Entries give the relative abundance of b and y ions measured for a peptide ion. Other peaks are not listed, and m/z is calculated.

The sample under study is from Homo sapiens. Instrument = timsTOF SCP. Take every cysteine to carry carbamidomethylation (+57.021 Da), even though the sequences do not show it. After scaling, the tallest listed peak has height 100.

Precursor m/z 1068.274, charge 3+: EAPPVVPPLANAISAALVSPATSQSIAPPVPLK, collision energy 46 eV
* 593.329|100 <b6>
* 650.424|98 <y6>
* 834.545|80 <y8>
* 1269.720|21 <b13>
* 1305.747|79 <y27++>

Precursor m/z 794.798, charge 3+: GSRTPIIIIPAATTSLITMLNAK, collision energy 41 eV
* 363.219|23 <b7++>
* 402.210|53 <b4>
* 419.761|38 <b8++>
* 445.277|35 <y4>
* 476.303|44 <b9++>
* 560.348|43 <b11++>
* 576.317|27 <y5>
* 595.866|30 <b12++>
* 596.834|40 <y11++>
* 612.346|53 <b6>
* 646.390|35 <b13++>
* 677.365|64 <y6>
* 716.397|79 <y14++>
* 725.430|100 <b7>
* 772.939|56 <y15++>
* 790.449|28 <y7>
* 838.515|84 <b8>
* 886.023|42 <y17++>
* 903.533|58 <y8>
* 904.038|38 <b18++>
* 951.599|54 <b9>
* 990.565|41 <y9>
* 1091.613|29 <y10>
* 1190.726|24 <b12>
* 1192.661|12 <y11>
* 1334.735|20 <y13>
* 1431.788|16 <y14>

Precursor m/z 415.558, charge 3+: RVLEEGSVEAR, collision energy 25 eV
* 246.156|71 <y2>
* 256.177|57 <b2>
* 369.261|55 <b3>
* 375.199|46 <y3>
* 474.267|62 <y4>
* 498.303|72 <b4>
* 561.299|28 <y5>
* 618.321|13 <y6>
* 627.346|12 <b5>
* 684.367|30 <b6>
* 747.363|25 <y7>
* 771.400|100 <b7>

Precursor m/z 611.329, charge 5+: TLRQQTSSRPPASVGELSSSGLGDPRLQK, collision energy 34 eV
* 371.240|60 <b3>
* 622.833|43 <y12++>
* 641.409|51 <y5>
* 772.407|87 <y15++>
* 813.458|74 <y7>
* 848.442|81 <b16++>
* 865.458|55 <y17++>
* 904.984|81 <b17++>
* 1070.595|100 <y10>

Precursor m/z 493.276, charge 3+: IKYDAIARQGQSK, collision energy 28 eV
* 362.203|54 <y3>
* 405.250|32 <b3>
* 444.257|14 <y8++>
* 479.775|58 <y9++>
* 537.289|79 <y10++>
* 618.820|73 <y11++>
* 682.868|100 <y12++>
* 703.385|12 <y6>
* 774.422|63 <y7>
* 958.543|32 <y9>
* 1236.633|28 <y11>

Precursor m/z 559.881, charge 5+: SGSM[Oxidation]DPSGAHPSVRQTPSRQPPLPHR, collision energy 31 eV
* 409.231|98 <y3>
* 494.155|73 <b5>
* 522.315|37 <y4>
* 619.367|68 <y5>
* 643.360|100 <y11++>
* 707.389|93 <y12++>
* 716.420|66 <y6>
* 806.299|33 <b9>
* 844.479|63 <y7>

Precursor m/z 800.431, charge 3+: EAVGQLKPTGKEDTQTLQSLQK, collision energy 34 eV
* 300.155|31 <b3>
* 388.255|33 <y3>
* 475.287|57 <y4>
* 485.235|51 <b5>
* 603.346|100 <y5>
* 677.354|63 <b13++>
* 716.430|5 <y6>
* 817.478|31 <y7>
* 837.439|69 <y15++>
* 945.536|48 <y8>
* 1046.584|12 <y9>
* 1050.568|42 <y19++>
* 1063.060|65 <b20++>